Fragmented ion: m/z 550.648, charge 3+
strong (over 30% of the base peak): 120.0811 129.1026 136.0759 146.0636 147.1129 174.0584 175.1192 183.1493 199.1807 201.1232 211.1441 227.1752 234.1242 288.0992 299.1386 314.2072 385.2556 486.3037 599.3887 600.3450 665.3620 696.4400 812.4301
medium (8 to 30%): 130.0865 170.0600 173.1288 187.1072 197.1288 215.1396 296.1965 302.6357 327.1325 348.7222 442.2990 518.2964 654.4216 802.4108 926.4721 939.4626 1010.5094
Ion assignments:
- y1, 175.1192
- y3, 385.2556
- y4, 486.3037
- y5, 599.3887
- y6, 696.4400
- y6++, 348.7222
- b2, 327.1325
- a2, 299.1386
- imm(Y), 136.0759
Sequences that fit:
1. YYLKTEGVPLTPIR (0.90)
Mods: none
Molecular formula: C78H124N18O21
Explained intensity: 28%
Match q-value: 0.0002
Protein match: Mitochondrial glutamate carrier 2 (EmuJ_000096300, A0A087VYD7)
Organism: Echinococcus multilocularis
Neutral mass: 1648.922 Da
Order taken from the database: L3-V8, P12-I13

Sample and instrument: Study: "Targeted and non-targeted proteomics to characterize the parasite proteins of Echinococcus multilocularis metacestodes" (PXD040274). The sample was sourced from Echinococcus multilocularis. Sample conditions: material: metacestode vesicle tissue; method: nanoLC C18, Q Exactive, data-dependent label-free. Digestion of the proteins employed trypsin. Fragmentation technique: HCD.